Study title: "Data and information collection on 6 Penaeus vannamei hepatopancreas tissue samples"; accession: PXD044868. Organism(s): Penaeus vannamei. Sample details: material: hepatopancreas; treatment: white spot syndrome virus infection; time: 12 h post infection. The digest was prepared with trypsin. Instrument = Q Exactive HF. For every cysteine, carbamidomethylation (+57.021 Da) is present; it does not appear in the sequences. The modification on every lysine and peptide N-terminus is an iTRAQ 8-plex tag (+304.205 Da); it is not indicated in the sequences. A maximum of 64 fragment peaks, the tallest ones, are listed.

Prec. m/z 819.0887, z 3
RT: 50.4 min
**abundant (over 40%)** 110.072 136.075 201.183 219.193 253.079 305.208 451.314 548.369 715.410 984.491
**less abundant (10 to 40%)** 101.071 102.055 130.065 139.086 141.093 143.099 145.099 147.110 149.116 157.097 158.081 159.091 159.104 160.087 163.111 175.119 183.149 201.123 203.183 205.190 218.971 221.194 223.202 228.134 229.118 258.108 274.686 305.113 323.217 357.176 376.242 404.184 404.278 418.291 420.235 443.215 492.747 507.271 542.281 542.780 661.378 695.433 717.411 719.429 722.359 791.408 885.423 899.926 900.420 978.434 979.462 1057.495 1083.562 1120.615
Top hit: SN(deam)SQYVVQEFSDAFPK, fairly high
Modifications: deamidation on N2
Molecular formula: C97[13C]14H167N25[15N]2O35
Precursor error: -3.5 ppm
Protein's organism: Penaeus vannamei
Neutral mass: 2454.244 Da
Annotation: 451.31 -> y1 | 548.37 -> y2 | 274.69 -> y2^2 | 695.43 -> y3 | 507.27 -> b2 | 722.36 -> b4 | 885.42 -> b5 | 984.49 -> b6 | 1083.56 -> b7 | 357.18 -> int. VQE | 101.07 -> Q immonium | 102.06 -> E immonium | 136.08 -> Y immonium